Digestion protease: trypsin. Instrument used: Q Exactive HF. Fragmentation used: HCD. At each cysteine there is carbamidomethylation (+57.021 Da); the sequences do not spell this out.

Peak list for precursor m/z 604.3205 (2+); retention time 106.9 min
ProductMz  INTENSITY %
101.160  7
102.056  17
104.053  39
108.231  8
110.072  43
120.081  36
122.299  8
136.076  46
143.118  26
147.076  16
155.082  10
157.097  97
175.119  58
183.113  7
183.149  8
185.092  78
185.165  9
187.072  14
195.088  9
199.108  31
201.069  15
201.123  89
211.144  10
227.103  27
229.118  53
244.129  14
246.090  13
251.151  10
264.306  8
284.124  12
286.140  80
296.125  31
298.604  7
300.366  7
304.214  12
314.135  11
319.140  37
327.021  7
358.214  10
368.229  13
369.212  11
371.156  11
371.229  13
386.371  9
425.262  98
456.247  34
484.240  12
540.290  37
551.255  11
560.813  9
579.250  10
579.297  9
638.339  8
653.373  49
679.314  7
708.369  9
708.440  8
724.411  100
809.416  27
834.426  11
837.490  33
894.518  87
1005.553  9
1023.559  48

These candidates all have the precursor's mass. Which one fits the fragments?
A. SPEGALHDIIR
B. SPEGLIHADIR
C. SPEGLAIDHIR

C; SPEGLAIDHIR.

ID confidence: 90%
Assigned peaks: 102.056 [immonium E] | 110.072 [immonium H] | 157.097 [a2] | 175.119 [y1] | 185.092 [b2] | 187.072 [internal-EG] | 199.108 [internal-PE-CO] | 201.123 [internal-ID-CO] | 227.103 [internal-PE] | 229.118 [internal-ID] | 251.151 [internal-HI] | 284.124 [internal-PEG] | 286.140 [a3] | 296.125 [b3-H2O] | 314.135 [b3] | 371.156 [b4] | 425.262 [y3] | 456.247 [a5] | 484.240 [b5] | 540.290 [y4] | 560.813 [y10^2] | 653.373 [y5] | 724.411 [y6] | 837.490 [y7] | 894.518 [y8] | 1005.553 [y9-H2O] | 1023.559 [y9]